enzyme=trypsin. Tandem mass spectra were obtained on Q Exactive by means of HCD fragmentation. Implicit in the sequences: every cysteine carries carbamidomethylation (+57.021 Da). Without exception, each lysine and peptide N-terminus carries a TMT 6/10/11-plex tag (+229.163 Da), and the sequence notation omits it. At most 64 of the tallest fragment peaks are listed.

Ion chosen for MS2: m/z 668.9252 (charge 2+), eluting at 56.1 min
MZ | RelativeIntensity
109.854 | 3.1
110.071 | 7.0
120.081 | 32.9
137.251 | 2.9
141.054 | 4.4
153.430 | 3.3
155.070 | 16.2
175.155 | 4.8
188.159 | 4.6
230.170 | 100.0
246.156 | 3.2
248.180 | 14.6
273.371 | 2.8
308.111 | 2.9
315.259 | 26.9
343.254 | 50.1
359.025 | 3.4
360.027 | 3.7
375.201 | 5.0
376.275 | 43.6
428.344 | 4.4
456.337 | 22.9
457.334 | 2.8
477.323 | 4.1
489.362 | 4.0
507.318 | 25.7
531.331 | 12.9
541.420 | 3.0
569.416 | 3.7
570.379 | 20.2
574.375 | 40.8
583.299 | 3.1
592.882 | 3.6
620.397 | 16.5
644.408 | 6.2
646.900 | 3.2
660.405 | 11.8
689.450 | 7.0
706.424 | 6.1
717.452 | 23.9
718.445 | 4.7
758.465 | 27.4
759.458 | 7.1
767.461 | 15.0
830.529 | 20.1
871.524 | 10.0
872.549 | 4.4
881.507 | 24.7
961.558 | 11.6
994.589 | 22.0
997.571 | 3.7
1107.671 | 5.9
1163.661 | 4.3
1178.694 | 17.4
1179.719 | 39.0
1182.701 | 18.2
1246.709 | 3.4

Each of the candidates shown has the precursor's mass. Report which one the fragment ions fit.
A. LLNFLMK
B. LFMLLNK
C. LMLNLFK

Pick A, LLNFLMK. Count of matched b and y ions: 12 for A, 4 for B and 4 for C.

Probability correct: 99%
Ions assigned: 376.28 -> y1 | 507.32 -> y2 | 620.40 -> y3 | 767.46 -> y4 | 881.51 -> y5 | 994.59 -> y6 | 343.25 -> b1 | 456.34 -> b2 | 570.38 -> b3 | 717.45 -> b4 | 830.53 -> b5 | 961.56 -> b6 | 315.26 -> a1 | 428.34 -> a2 | 689.45 -> a4 | 660.41 -> precursor-NH3 2+ | 375.20 -> int. LNF | 120.08 -> imm. F | 230.17 -> whole tag